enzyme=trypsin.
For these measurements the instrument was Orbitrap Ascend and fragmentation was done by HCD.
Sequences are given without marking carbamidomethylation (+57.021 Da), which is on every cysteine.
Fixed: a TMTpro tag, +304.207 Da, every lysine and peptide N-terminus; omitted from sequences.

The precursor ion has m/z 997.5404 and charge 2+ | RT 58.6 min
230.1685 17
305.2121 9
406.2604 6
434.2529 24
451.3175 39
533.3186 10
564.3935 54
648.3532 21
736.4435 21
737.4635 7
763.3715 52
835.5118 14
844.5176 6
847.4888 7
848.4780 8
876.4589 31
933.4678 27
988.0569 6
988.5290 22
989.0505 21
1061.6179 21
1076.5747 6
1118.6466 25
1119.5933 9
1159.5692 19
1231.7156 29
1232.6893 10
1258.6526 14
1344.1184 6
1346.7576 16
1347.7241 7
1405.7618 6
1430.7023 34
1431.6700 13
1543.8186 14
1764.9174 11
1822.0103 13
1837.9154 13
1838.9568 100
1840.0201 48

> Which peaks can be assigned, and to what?
intact tag (305.2121); a1 (406.2604); b1 (434.2529); y1 (451.3175); b2 (533.3186); y2 (564.3935); b3 (648.3532); y4 (736.4435); b4 (763.3715); y5 (835.5118); b5 (876.4589); b6 (933.4678); prec-H2O 2+ (988.5290); prec-NH3 2+ (989.0505); y7 (1061.6179); y8 (1118.6466); b8 (1159.5692); y9 (1231.7156); b9 (1258.6526); y10 (1346.7576); b11 (1430.7023); y12-NH3 (1543.8186)

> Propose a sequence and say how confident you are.
EVDDLGPEVGDIK - very high, 99%